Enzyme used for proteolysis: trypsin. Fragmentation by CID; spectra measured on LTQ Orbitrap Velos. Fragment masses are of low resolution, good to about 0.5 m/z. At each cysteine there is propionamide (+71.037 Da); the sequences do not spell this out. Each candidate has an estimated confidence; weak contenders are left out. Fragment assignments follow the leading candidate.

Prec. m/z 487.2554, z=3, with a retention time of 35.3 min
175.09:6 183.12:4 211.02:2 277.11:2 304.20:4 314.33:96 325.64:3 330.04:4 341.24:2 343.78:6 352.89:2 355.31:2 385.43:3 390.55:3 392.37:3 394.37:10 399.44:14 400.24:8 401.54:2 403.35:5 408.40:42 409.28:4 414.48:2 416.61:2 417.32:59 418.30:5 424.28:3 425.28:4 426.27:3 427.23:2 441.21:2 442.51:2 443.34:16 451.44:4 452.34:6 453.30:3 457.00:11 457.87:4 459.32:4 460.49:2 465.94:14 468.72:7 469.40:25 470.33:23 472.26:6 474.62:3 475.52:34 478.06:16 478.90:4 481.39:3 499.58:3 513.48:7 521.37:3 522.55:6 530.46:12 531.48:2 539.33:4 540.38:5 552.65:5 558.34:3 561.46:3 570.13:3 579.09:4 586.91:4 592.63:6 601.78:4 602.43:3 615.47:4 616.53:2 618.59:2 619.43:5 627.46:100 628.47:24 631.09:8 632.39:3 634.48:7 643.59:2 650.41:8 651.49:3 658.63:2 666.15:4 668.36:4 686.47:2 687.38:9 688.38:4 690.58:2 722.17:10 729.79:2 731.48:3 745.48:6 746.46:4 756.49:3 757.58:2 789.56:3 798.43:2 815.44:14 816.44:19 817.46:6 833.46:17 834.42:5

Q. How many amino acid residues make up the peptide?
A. 12 amino acid residues.

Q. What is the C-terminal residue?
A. The residue is arginine (R).

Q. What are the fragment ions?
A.
175.09 y(1)
304.20 y(2)
417.32 y(3)
530.46 y(4)
627.46 y(5)
756.49 y(6)
833.46 b(7)
465.94 b(8)^2+
443.34 y(7)-H2O^2+
687.38 b(6)-NH3
815.44 b(7)-H2O
816.44 b(7)-NH3
408.40 b(7)-H2O^2+
457.00 b(8)-H2O^2+
314.33 b(3) or y(5)^2+
418.30 y(3) 13C
531.48 y(4) 13C
628.47 y(5) 13C
688.38 b(6)-NH3 13C
817.46 b(7)-NH3 13C
834.42 b(7) 13C

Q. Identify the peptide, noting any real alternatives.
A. QANKDFEPILER
Estimated probability: 0.99
Lower-ranked matches: none

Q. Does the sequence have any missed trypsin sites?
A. 1 found, after K4.

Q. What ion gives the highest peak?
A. m/z 627.46: y(5), the last 5 residues (PILER), charge 1+.

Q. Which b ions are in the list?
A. b7 and b8.

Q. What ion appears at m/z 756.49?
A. The ion at m/z 756.49 is y(6), corresponding to the last 6 residues (EPILER), charge 1+.